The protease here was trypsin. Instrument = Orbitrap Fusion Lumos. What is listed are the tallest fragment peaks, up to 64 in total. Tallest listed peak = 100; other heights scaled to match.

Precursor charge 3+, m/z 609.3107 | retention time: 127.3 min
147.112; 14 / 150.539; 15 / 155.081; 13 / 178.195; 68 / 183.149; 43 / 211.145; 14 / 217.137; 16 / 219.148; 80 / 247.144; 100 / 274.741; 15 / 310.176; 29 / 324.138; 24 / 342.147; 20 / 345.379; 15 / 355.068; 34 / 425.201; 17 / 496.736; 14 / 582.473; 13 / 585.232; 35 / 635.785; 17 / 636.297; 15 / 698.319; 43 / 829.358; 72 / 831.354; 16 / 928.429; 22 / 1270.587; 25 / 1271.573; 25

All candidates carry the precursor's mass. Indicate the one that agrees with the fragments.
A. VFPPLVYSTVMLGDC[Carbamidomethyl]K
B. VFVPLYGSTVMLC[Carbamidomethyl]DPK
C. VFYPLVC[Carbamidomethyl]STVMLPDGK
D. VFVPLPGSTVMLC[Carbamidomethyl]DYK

Candidate D.

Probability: 99%
Ions assigned: 147.112 [y1 +K]; 310.176 [y2 +Y]; 425.201 [y3 +D]; 585.232 [y4 +C[Carbamidomethyl]]; 698.319 [y5 +L]; 829.358 [y6 +M]; 928.429 [y7 +V]; 1270.587 [y11]; 635.785 [y11²⁺]; 247.144 [b2 +VF]; 219.148 [a2]; 155.081 [int. PG]; 183.149 [int. PL-CO]; 211.145 [int. PL]